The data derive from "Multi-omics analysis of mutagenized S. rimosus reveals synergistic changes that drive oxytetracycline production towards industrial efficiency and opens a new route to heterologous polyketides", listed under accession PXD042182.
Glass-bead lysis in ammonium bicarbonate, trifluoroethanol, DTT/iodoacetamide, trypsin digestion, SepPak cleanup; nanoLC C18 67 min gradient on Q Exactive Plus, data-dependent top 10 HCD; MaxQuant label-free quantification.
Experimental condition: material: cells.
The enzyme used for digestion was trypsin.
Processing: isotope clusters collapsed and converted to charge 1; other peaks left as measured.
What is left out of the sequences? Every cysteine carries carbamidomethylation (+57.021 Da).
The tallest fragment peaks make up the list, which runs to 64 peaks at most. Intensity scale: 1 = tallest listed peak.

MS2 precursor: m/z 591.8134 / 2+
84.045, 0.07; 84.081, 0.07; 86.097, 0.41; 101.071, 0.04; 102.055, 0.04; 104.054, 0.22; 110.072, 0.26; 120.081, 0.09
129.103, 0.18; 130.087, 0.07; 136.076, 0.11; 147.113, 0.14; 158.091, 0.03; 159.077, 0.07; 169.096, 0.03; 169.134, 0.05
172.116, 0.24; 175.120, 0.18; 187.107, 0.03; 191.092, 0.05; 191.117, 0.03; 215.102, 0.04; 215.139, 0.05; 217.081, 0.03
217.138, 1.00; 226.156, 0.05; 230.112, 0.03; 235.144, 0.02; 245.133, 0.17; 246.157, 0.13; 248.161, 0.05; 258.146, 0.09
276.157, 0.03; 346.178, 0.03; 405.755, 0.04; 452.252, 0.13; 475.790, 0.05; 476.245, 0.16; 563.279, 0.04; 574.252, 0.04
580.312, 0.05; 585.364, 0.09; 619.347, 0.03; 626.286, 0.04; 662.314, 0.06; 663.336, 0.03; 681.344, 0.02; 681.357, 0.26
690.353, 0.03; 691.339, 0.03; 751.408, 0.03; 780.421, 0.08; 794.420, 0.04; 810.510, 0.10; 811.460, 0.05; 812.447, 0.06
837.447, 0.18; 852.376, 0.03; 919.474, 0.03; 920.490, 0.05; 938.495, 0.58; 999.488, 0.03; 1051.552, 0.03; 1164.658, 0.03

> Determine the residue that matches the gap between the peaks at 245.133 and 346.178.
The residue matching the gap of 101.045 is threonine (T), residue mass 101.048.

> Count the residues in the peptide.
Length: 11 residues.

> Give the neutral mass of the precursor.
Multiplying (m/z − 1.00728) by 2 gives a neutral mass of 1181.612 Da.

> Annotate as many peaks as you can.
y1+ +K (147.11) | y2+ +T (248.16) | y4+ +GF (452.25) | y5+ +Q (580.31) | y6+ +T (681.36) | y7+ +V (780.42) | y8+ +G (837.45) | y9+ +T (938.50) | b2+ +MI (245.13) | b3+ +T (346.18) | y1-H2O+ (129.10) | y1-NH3+ (130.09) | y5-NH3+ (563.28) | y9-H2O+ (920.49) | a2+ (217.14) | internal TG (159.08) | internal IT (215.14) | internal TQ (230.11) | internal TGV (258.15) | imm. Q-NH3 (84.05) | imm. K-NH3 (84.08) | imm. L/I (86.10) | imm. Q (101.07) | imm. M (104.05) | imm. F (120.08)

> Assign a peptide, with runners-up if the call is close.
MITGVTQGFTK
Match confidence: 99%

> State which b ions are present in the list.
b2 and b3.